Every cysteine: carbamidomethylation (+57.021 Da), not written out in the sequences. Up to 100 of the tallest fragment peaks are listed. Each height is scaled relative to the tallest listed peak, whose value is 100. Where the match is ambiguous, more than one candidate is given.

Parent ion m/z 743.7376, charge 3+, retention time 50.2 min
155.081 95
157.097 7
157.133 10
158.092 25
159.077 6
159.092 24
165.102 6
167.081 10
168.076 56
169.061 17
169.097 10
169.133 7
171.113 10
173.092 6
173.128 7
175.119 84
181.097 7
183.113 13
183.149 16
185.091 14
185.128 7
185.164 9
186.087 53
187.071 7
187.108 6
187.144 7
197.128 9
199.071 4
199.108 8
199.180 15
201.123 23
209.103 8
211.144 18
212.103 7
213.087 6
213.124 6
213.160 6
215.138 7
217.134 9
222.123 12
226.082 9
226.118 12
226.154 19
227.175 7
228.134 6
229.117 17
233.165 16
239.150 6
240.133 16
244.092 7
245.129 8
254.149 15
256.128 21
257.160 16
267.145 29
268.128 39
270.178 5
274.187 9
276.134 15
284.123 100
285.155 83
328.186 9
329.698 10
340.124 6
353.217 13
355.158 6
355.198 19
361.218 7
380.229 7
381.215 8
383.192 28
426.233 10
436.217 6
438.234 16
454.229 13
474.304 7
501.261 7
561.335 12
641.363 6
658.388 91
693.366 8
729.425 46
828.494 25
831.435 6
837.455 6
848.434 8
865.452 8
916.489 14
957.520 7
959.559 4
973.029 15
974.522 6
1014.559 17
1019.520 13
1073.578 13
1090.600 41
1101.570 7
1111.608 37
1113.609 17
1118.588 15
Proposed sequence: unknown
Measured neutral mass: 2228.191 Da

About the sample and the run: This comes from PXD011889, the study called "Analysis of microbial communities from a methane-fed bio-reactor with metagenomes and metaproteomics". Proteins were proteolysed with trypsin. The peptide ions were fragmented by HCD; the mass spectrometer was Q Exactive Plus.